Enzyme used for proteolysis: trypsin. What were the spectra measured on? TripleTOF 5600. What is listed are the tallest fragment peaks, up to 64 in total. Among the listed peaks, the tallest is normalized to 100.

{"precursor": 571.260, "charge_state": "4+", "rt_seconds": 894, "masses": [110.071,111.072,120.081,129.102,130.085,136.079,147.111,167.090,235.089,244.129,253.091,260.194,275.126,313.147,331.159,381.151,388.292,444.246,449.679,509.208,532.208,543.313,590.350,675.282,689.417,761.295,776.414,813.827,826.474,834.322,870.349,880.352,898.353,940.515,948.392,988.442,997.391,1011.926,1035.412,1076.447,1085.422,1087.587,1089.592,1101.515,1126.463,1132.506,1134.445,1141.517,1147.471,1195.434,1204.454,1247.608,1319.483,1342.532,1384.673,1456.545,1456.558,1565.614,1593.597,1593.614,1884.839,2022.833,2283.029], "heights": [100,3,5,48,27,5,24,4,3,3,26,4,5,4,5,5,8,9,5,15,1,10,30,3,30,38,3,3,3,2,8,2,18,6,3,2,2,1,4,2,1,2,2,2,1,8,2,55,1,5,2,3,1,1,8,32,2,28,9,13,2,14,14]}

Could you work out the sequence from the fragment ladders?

The precursor's neutral mass is 2281.011 Da, given m/z 571.260 and charge 4+.

y-ion ladder, read starting at the C-terminus, from H2O plus a proton (19.018):
y1 147.111: +128.093 = K
y2 260.194: +113.083 = L/I
y3 388.292: +128.098 = K
y5 590.350: +202.058 = tentatively A + M, or D + S, order unknown
y6 689.417: +99.067 = V
y7 826.474: +137.057 = H
y? 940.515: +114.041 = possibly N, or G + G
y? 1087.587: +147.072 = F
y? 1247.608: +160.021 = C(+57.02)
y? 1384.673: +137.065 = H
Subtract the last y ion from the whole peptide (MH+): 897.35 = unidentified residues

b-ion series, N-terminus onward, starting at 1.007 (a proton):
b2 253.091: +252.084 = tentatively D + H, order unknown
b3 381.151: +128.060 = Q
b4 509.208: +128.057 = Q
b6 761.295: +252.087 = tentatively D + H, order unknown
b7 898.353: +137.058 = H
b8 1035.412: +137.059 = H
b9 1195.434: +160.022 = C(+57.02)
b? 1456.558: +261.124 = tentatively F + N, order unknown
b? 1593.614: +137.056 = H
b? 2022.833: +429.219 = unidentified residues
The whole peptide (MH+ - H2O) lies 241.17 above the last b ion, matching tentatively K + L/I, order unknown

That gives [gap 252.084]QQ[gap 252.087]HHC[Carbamidomethyl]F[gap 114.041]HV[gap 202.058]KLK; these steps do not settle the rest. Any L could be I.

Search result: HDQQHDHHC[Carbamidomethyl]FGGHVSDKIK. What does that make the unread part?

The gap of 252.084 is HD, calculated 252.086.
The gap of 252.087 is HD, calculated 252.086.
The gap of 114.041 is GG, calculated 114.043.
The gap of 202.058 is SD, calculated 202.059.
Total: 2281.020 Da calculated, 2281.011 Da from the precursor.

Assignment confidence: very strong, 99%
Ions assigned: 110.071 immonium H, 120.081 immonium F, 129.102 y1-H2O, 130.085 y1-NH3, 147.111 y1, 244.129 int. DK, 253.091 b2, 260.194 y2, 275.126 int. HH, 331.159 int. SDK, 381.151 b3, 388.292 y3, 444.246 int. SDKI, 449.679 b7²⁺, 509.208 b4, 590.350 y5, 689.417 y6, 761.295 b6, 826.474 y7, 880.352 b7-H2O, 898.353 b7, 940.515 y9, 1011.926 b17²⁺, 1035.412 b8, 1087.587 y10, 1141.517 prec²⁺, 1195.434 b9, 1247.608 y11, 1384.673 y12, 1456.558 b12, 1565.614 a13, 1593.614 b13, 1884.839 y16-NH3, 2022.833 b17